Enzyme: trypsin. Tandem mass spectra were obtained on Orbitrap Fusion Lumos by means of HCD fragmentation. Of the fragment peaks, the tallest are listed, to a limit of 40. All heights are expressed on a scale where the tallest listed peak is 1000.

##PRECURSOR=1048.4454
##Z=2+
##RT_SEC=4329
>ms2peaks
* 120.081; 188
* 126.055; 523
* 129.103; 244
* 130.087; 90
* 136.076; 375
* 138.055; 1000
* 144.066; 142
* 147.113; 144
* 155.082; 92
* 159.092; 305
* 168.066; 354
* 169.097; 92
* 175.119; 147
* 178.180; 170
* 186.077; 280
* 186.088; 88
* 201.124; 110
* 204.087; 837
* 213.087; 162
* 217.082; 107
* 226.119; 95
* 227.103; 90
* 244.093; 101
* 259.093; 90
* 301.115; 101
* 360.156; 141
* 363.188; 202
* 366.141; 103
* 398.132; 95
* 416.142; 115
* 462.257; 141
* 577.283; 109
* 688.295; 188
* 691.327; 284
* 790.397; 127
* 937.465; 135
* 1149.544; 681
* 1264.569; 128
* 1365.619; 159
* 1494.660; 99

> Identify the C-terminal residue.
K = lysine.

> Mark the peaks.
120.081 [Imm-F], 129.103 [y(1)-18], 130.087 [y(1)-17], 147.113 [y(1)], 159.092 [Imm-W], 186.088 [b(3)], 244.093 [int(GAD)], 301.115 [b(4)], 360.156 [int(PDF)], 363.188 [y(3)], 398.132 [b(5)-18], 416.142 [b(5)], 462.257 [y(4)], 577.283 [y(5)], 688.295 [int(PDFVND)], 691.327 [y(6)], 790.397 [y(7)], 937.465 [y(8)], 1149.544 [y(10)], 1264.569 [y(11)], 1365.619 [y(12)], 1494.660 [y(13)]

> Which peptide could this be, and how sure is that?
GGADDWETDPDFVNDVSEK, secure

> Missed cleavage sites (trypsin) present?
No site was missed.

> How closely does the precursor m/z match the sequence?
The m/z calculates to 1048.4400, so the error is +5.2 ppm.

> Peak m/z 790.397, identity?
Peak at m/z 790.397, assigned y(7): the last 7 residues (VNDVSEK), charge 1+.

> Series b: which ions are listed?
b3, b4 and b5.